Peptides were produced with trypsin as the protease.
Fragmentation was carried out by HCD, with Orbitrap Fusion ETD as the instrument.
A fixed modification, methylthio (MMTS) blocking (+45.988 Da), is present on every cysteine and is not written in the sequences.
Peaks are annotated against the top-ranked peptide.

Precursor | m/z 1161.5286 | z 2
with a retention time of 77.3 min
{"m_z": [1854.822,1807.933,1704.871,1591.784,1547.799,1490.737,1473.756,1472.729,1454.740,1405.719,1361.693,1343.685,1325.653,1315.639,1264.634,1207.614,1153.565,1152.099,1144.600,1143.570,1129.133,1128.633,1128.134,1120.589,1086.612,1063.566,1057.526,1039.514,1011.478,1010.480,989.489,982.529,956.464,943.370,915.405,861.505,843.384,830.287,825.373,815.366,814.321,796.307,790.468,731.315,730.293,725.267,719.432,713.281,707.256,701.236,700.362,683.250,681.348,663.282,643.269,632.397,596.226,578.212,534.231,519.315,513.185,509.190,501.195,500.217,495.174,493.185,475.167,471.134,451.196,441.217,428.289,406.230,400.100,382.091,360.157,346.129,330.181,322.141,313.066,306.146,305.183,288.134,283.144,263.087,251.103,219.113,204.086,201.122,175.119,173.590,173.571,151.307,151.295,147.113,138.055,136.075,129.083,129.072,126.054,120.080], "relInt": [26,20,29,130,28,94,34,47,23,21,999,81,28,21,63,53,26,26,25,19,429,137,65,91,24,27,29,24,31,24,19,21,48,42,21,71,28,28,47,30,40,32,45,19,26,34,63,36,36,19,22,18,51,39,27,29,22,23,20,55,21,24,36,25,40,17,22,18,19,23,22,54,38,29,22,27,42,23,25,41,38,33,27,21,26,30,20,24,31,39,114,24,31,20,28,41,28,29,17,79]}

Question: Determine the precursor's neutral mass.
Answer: In daltons, 2321.043, from (m/z − 1.00728) × 2.

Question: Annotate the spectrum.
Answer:
- 147.113: y1 +K
- 305.183: y3 +SA
- 406.230: y4 +T
- 519.315: y5 +L
- 632.397: y6 +L
- 719.432: y7 +S
- 790.468: y8 +A
- 861.505: y9 +A
- 1063.566: y11 +SD
- 1120.589: y12 +G
- 1207.614: y13 +S
- 1264.634: y14 +G
- 1361.693: y15 +P
- 681.348: y15++
- 1490.737: y16 +E
- 1591.784: y17 +T
- 1704.871: y18 +L
- 219.113: b2 +FA
- 306.146: b3 +S
- 201.122: y2-NH3
- 1343.685: y15-H2O
- 1472.729: y16-H2O
- 288.134: b3-H2O
- 451.196: b4-H2O
- 713.281: b6-H2O
- 814.321: b7-H2O
- 943.370: b8-H2O
- 251.103: internal-SY
- 263.087: internal-CL
- 313.066: internal-YC
- 322.141: internal-ASY
- 382.091: internal-SYC-H2O
- 400.100: internal-SYC
- 471.134: internal-ASYC
- 501.195: internal-PGSGSD
- 513.185: internal-SYCL
- 120.080: F immonium
- 136.075: Y immonium

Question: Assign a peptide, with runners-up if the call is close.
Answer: FASYCLTEPGSGSDAASLLTSAK
How sure: 99%